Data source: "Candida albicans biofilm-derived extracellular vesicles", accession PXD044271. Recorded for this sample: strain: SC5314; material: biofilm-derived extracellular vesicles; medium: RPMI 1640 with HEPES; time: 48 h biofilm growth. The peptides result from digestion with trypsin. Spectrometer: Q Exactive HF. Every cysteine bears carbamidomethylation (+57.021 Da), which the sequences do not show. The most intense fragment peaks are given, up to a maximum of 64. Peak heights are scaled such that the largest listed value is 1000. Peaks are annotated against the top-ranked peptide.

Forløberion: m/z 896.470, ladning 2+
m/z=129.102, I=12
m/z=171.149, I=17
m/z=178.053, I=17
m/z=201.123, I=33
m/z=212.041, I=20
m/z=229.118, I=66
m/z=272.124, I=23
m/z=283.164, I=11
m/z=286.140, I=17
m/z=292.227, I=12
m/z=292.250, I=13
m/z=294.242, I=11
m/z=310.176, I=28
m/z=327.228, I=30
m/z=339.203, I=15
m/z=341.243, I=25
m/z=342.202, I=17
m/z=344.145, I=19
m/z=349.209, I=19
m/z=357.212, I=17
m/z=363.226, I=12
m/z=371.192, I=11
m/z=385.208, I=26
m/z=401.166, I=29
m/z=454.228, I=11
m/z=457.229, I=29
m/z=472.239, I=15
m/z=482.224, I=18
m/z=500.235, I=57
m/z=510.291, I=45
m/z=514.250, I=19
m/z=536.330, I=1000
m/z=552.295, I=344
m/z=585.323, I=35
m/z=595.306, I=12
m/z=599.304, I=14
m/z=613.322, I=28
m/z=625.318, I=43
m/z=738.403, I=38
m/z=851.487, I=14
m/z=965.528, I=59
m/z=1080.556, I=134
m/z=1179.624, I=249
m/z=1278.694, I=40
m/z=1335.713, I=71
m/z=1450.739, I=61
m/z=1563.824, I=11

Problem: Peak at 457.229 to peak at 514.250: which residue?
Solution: Delta = 57.021; match: glycine (G) (residue mass 57.021).

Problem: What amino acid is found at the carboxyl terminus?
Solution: K (lysine).

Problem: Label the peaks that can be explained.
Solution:
129.102  y1-H2O
201.123  a2
229.118  b2
272.124  int DGV
286.140  int LDG
310.176  y2
342.202  b3
344.145  int DLD
371.192  int DGVV
385.208  int LDGV
401.166  int DLDG
457.229  b4
510.291  y4
514.250  b5
585.323  a6
595.306  b6-H2O
613.322  b6
625.318  y5
738.403  y6
851.487  y7
965.528  y8
1080.556  y9
1179.624  y10
1278.694  y11
1335.713  y12
1450.739  y13
1563.824  y14

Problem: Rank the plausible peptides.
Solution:
1) LDLDGVVDNLLDSLYK (confidence 99%)

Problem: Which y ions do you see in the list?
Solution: y2, y4, y5, y6, y7, y8, y9, y10, y11, y12, y13 and y14.